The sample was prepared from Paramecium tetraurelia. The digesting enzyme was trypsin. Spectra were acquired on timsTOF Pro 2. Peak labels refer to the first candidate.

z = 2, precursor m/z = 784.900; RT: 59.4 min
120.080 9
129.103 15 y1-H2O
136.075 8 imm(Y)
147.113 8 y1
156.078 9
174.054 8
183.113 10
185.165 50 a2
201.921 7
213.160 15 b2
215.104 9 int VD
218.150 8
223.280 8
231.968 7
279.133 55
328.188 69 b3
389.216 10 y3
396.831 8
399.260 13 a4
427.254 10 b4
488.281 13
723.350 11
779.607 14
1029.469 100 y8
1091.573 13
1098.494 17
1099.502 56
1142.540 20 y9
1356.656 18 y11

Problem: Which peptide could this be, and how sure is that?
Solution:
#1 IVDVLGEYYQQNK, probability 0.99

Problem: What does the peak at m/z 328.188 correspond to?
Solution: The peak at m/z 328.188 is the ion b3, which here means the first 3 residues (IVD), charge 1+.